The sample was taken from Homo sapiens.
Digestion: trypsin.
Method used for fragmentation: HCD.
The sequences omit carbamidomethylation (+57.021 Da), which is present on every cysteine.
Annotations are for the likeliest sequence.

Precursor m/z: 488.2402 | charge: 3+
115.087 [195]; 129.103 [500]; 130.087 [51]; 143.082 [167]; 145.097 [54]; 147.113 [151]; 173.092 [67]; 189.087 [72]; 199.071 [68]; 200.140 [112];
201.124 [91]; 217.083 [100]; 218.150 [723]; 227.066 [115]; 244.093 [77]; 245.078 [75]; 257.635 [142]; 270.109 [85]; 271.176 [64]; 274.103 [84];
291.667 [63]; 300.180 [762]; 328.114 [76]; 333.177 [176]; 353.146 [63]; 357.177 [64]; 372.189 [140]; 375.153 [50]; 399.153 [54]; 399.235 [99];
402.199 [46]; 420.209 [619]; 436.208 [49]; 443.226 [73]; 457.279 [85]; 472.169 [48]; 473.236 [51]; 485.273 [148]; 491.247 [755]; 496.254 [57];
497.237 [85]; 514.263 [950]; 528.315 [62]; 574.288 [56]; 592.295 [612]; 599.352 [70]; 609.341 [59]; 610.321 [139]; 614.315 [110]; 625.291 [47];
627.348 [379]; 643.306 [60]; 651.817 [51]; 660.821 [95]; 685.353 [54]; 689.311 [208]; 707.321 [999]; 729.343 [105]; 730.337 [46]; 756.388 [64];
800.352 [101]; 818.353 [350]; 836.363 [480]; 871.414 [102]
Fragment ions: 115.087 a2, 129.103 y1-H2O, 130.087 y1-NH3, 143.082 b2, 145.097 int TA-CO, 147.113 y1, 173.092 int TA, 189.087 int DT-CO, 199.071 int DT-H2O, 200.140 y2-H2O, 201.124 y2-NH3, 217.083 int DT, 218.150 y2, 227.066 int ED-H2O, 244.093 int QD, 245.078 int ED, 257.635 b5++, 271.176 b3, 274.103 int ASD, 333.177 y3, 357.177 int QDI, 372.189 int KQD, 375.153 int DTAS, 399.235 b4, 402.199 y4-H2O, 420.209 y4, 436.208 b8++, 443.226 int AKQD, 473.236 y5-H2O, 485.273 int KQDI, 491.247 y5, 496.254 b5-H2O, 497.237 b5-NH3, 514.263 b5, 574.288 y6-H2O, 592.295 y6, 599.352 a6, 609.341 b6-H2O, 610.321 b6-NH3, 627.348 b6, 651.817 y12-H2O++, 660.821 y12++, 689.311 y7-H2O, 707.321 y7, 756.388 b7, 818.353 y8-H2O, 836.363 y8, 871.414 b8
Proposed peptide: AAKQDIEDTASDAK (very high, 99%)
Calculated mass: 1461.6947 Da
Error: +2.8 ppm
Explained intensity: 85%
Bond coverage: 12 of 13
Neutral mass: 1461.699 Da